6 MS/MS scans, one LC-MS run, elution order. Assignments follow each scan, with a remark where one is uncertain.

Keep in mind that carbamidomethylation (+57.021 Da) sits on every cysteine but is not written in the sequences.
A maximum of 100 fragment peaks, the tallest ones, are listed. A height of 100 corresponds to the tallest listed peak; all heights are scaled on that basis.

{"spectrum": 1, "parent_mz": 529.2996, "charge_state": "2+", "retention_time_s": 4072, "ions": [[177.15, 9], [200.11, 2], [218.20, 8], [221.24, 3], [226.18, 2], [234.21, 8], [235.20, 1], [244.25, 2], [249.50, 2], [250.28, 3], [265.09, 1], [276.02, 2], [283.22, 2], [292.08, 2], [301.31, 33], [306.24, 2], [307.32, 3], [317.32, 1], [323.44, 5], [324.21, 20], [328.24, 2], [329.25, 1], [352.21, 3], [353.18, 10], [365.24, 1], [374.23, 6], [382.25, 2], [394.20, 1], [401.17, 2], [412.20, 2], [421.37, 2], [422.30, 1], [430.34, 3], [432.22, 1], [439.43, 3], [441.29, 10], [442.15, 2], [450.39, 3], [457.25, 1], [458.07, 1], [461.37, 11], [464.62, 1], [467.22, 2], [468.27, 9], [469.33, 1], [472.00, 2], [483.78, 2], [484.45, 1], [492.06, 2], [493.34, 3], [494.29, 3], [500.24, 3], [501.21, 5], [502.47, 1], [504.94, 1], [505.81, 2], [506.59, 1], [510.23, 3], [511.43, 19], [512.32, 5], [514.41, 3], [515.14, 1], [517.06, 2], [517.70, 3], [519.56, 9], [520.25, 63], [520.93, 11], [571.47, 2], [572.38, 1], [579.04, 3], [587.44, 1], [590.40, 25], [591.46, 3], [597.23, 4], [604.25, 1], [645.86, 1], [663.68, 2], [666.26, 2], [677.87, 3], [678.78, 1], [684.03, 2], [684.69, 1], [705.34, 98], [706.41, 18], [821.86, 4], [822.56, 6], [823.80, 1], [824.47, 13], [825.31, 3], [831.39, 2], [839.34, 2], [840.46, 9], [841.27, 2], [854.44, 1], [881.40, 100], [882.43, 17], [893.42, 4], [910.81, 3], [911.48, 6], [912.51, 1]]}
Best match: unassigned

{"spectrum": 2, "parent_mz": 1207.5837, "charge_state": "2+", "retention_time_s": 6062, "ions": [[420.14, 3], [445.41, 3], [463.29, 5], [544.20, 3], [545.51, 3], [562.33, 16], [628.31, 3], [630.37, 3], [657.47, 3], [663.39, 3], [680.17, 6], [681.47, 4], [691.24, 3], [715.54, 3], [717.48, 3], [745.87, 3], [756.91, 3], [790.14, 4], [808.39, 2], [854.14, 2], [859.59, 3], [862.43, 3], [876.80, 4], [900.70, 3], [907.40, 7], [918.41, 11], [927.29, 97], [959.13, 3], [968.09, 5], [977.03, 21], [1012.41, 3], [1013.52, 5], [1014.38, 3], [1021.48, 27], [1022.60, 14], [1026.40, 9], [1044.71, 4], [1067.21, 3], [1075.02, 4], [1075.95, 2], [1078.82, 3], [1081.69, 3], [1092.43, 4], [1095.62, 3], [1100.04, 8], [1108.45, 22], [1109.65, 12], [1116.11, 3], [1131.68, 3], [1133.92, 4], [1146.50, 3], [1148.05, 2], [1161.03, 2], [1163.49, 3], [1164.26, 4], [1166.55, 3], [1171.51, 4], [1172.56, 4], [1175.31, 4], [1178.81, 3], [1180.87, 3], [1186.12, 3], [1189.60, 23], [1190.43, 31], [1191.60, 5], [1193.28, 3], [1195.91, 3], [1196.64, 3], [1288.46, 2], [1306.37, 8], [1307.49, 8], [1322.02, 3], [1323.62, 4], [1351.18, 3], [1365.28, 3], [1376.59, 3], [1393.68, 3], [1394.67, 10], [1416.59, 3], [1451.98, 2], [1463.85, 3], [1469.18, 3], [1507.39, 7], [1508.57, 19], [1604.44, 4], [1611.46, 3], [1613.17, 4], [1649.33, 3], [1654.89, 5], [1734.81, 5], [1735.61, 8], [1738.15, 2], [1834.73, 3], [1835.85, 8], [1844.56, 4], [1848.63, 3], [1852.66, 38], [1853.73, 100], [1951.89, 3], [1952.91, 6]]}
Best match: SEFVVPTFGQDVSPMINSTSSGK
Probability correct: 99%
Elemental formula: C105H164N26O37S; Precursor mass error: +2.4 ppm; Protein's organism: Saccharomyces cerevisiae; Order not fixed by the main ion series: S1-E2, P6-Q10, D11-V12, P14-I16, N17-K23
Assigned peaks: 927.29 (y_18^2), 1852.66 (y_18), 1190.43 (b_11-NH3 or y_12-NH3), 1021.48 (y_10), 1189.60 (b_11-H2O or y_12-H2O), 1108.45 (y_11), 562.33 (b_5), 1022.60 (y_10 iso1), 918.41 (y_18-H2O^2 or y_18-NH3^2), 1026.40 (y_20^2), 1100.04 (y_21^2), 1835.85 (y_18-NH3), 680.17 (y_7), 463.29 (b_4), 1734.81 (b_16), 1092.43 (b_10), 1376.59 (b_13-NH3), 1393.68 (b_13), 544.20 (b_5-H2O), 1834.73 (y_18-H2O), 1951.89 (y_19), 1288.46 (b_12-H2O)

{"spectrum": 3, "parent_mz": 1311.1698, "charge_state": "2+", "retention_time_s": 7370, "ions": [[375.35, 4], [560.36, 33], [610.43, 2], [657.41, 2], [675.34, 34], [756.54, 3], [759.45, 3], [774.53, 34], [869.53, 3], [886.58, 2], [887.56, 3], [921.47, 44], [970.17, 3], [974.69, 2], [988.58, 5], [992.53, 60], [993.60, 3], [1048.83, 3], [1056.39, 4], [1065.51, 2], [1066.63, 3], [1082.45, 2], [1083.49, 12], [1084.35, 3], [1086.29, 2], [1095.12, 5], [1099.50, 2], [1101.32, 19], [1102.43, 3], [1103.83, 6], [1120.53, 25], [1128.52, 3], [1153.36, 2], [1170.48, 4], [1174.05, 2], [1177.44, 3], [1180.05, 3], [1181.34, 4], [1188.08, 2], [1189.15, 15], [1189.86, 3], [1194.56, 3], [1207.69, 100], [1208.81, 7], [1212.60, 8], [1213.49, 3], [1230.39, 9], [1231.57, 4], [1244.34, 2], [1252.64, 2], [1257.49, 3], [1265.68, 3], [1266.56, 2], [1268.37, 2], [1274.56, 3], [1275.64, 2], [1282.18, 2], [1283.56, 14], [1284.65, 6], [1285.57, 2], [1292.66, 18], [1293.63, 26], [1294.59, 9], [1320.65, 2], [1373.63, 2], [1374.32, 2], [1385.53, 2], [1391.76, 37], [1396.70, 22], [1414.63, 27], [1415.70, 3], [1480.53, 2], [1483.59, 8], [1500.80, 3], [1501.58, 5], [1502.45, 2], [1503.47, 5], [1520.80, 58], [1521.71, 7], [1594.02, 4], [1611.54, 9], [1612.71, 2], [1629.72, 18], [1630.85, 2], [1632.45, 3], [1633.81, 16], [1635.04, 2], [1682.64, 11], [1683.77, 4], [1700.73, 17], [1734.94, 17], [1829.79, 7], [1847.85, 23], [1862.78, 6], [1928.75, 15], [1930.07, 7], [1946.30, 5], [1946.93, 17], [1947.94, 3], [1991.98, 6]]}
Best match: MLGLSQEQTIEALSQAFVDGQSLR
Probability correct: 99%
Elemental formula: C112H185N31O39S; Precursor mass error: +3.2 ppm; Protein's organism: Saccharomyces cerevisiae; Order not fixed by the main ion series: M1-L2, G3-Q6, G20-Q21, S22-R24
Assigned peaks: 1207.69 (y_11), 992.53 (y_9), 1520.80 (y_14), 921.47 (y_8), 1391.76 (y_13), 675.34 (y_6), 774.53 (y_7), 560.36 (y_5), 1414.63 (b_13), 1120.53 (y_10), 1847.85 (b_17), 1396.70 (b_13-H2O), 1101.32 (b_10), 1629.72 (b_15), 1700.73 (b_16), 1946.93 (b_18), 1734.94 (y_16), 1633.81 (y_15), 1189.15 (y_22^2), 1283.56 (b_12-H2O), 1083.49 (b_10-H2O), 1682.64 (b_16-H2O), 1230.39 (b_11), 1483.59 (b_14-H2O), 1212.60 (b_11-H2O), 1208.81 (y_11 iso1), 1930.07 (b_18-NH3), 1521.71 (y_14 iso1), 1829.79 (b_17-H2O), 1991.98 (y_18), 1501.58 (b_14), 988.58 (b_9), 375.35 (y_3), 1231.57 (b_11 iso1), 869.53 (b_8-H2O), 1084.35 (b_10-H2O iso1), 887.56 (b_8), 1102.43 (b_10 iso1), 756.54 (y_7-H2O), 993.60 (y_9 iso1), 759.45 (b_7), 1415.70 (b_13 iso1), 1947.94 (b_18 iso1), 1502.45 (b_14 iso1), 657.41 (y_6-H2O), 1630.85 (b_15 iso1), 1320.65 (y_12), 1373.63 (y_13-H2O)

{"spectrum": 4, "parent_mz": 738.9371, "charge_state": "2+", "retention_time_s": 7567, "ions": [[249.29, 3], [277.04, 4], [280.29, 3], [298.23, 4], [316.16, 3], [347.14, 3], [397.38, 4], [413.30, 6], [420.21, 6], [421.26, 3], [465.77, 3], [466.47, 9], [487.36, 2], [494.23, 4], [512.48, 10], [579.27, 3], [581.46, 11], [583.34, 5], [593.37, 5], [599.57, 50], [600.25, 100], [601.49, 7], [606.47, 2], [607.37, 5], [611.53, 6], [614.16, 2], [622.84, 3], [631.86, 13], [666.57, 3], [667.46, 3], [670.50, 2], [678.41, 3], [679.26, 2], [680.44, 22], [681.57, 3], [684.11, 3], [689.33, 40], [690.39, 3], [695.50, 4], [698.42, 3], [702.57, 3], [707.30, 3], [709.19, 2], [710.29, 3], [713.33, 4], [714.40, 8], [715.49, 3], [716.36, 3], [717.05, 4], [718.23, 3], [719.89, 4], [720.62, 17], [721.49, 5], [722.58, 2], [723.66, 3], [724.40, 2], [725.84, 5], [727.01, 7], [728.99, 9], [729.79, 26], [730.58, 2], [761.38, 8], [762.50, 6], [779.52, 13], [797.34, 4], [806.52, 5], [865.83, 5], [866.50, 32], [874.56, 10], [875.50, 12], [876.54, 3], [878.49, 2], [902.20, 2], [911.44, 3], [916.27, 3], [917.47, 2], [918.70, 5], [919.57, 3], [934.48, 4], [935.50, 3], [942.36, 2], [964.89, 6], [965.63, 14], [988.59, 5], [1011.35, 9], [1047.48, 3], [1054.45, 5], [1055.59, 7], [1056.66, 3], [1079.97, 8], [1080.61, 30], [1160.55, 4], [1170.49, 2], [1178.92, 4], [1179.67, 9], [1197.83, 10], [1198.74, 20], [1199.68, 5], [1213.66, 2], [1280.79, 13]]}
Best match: unknown

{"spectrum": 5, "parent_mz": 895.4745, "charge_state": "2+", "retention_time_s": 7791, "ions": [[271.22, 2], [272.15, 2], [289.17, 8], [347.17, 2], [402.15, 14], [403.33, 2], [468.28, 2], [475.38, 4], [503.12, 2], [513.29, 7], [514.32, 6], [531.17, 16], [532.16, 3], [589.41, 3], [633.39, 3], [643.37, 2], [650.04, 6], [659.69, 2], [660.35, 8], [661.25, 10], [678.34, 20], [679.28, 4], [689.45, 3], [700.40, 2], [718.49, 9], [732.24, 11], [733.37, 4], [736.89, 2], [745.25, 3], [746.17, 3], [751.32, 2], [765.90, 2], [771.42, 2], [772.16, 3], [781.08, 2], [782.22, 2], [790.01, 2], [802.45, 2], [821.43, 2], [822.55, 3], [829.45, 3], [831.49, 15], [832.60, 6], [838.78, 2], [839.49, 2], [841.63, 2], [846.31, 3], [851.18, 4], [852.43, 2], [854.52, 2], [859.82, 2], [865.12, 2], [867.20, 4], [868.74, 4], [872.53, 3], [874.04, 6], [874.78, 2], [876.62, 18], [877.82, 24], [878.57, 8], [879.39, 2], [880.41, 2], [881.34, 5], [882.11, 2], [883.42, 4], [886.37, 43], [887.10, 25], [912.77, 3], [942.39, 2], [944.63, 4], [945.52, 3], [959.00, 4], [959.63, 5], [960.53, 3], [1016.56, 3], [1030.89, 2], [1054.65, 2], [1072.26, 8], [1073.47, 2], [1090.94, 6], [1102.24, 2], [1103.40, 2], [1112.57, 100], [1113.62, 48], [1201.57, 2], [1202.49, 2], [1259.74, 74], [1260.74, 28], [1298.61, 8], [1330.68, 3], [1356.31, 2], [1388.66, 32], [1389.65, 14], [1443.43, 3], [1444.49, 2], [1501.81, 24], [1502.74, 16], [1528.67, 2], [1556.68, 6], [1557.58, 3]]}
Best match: CQLEFPAILEELLSK
Probability correct: 99%
Elemental formula: C81H132N18O25S; Precursor mass error: +0.7 ppm; Protein's organism: Saccharomyces cerevisiae; Order not fixed by the main ion series: C1-Q2, P6-A7, S14-K15
Assigned peaks: 1112.57 (y_10), 1259.74 (y_11), 1113.62 (y_10 iso1), 886.37 (parent-H2O^2), 1388.66 (y_12), 1260.74 (y_11 iso1), 1501.81 (y_13), 678.34 (b_5), 1502.74 (y_13 iso1), 531.17 (b_4), 831.49 (y_7), 1389.65 (y_12 iso1), 402.15 (b_3), 661.25 (b_5-NH3), 718.49 (y_6), 1072.26 (b_9), 289.17 (b_2), 660.35 (b_5-H2O), 513.29 (b_4-H2O), 832.60 (y_7 iso1), 1556.68 (b_13), 959.63 (b_8), 944.63 (y_8), 679.28 (b_5 iso1), 532.16 (b_4 iso1), 1557.58 (b_13 iso1), 1330.68 (b_11), 829.45 (b_7-NH3), 960.53 (b_8 iso1), 846.31 (b_7), 589.41 (y_5), 942.39 (b_8-NH3), 503.12 (a_4), 403.33 (b_3 iso1), 272.15 (b_2-NH3), 700.40 (y_6-H2O), 347.17 (y_3), 1201.57 (b_10), 1054.65 (b_9-H2O)

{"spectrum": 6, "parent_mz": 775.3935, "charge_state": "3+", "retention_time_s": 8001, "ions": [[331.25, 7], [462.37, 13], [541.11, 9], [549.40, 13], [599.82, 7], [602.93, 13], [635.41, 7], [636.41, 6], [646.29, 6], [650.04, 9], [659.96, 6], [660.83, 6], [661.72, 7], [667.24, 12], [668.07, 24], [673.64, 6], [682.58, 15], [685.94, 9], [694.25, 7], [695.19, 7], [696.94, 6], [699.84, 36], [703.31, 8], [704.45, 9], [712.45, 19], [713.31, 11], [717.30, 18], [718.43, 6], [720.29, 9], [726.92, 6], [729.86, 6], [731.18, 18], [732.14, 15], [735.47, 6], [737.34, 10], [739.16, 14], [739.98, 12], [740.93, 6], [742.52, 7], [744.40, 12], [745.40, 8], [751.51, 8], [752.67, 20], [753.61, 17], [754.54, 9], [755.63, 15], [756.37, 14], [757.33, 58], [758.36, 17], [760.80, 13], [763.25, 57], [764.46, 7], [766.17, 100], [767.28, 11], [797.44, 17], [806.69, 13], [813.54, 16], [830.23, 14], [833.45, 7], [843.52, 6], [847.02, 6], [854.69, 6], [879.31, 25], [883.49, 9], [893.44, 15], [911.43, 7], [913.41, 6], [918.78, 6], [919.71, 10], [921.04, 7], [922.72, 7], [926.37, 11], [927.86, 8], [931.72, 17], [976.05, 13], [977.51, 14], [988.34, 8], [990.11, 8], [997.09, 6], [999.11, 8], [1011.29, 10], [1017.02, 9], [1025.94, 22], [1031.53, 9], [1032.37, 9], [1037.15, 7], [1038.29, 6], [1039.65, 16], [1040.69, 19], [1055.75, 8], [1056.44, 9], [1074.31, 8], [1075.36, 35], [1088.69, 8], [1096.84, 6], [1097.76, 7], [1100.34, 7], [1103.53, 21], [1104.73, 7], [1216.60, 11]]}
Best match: ELLEEVCQVAQVLTYSMGVR
Probability correct: 90%
Elemental formula: C100H166N26O33S2; Precursor mass error: +1.5 ppm; Protein's organism: Saccharomyces cerevisiae; Order not fixed by the main ion series: E1-V6, C7-V12, G18-V19
Assigned peaks: 699.84 (b_12^2), 1075.36 (b_19^2), 712.45 (y_6), 813.54 (y_7), 806.69 (y_14^2), 462.37 (y_4), 549.40 (y_5), 713.31 (y_6 iso1), 331.25 (y_3)

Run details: The biological source of the sample is Saccharomyces cerevisiae. The proteins underwent trypsin digestion. The spectra were recorded on LTQ Orbitrap. Fragment m/z values are accurate only to about 0.5.